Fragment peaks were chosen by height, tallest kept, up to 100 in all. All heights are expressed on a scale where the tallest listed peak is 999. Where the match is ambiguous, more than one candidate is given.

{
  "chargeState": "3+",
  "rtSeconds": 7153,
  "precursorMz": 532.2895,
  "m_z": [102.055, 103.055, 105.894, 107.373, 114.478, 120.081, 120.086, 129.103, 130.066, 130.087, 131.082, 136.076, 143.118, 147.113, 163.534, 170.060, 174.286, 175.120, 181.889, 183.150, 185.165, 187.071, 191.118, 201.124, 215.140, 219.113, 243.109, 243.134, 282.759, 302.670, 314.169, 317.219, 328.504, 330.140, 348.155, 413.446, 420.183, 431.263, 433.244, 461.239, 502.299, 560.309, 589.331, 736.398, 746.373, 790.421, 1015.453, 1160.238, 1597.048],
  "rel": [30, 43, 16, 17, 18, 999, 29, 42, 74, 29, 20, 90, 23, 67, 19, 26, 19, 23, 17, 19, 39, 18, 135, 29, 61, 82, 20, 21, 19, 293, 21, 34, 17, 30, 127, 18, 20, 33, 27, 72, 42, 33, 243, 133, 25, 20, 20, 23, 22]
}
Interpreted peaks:
ion	m/z
immonium E	102.055
immonium F	120.081
y1-H2O	129.103
y1-NH3	130.087
y1	147.113
internal AD	187.071
a2	191.118
internal EI-CO	215.140
b2	219.113
internal ANG	243.109
internal EI	243.134
internal AEI	314.169
y3	317.219
internal SANG	330.140
b3	348.155
y4	431.263
a4	433.244
b4	461.239
y5	502.299
b5	560.309
y6	589.331
y7	736.398
b7	746.373
Call: FAEIVADIFSANGIK
Certainty: firm
Mods: none; Formula: C74H115N17O22; Calculated mass: 1593.8403 Da; Precursor error: +4.0 ppm; Intensity explained: 70%; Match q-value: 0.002

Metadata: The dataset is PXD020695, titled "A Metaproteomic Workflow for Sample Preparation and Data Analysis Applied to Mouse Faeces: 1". Sample details: organism: mouse gut metagenome; material: faeces. Digest: trypsin. Instrument = Q Exactive HF; fragmentation = HCD.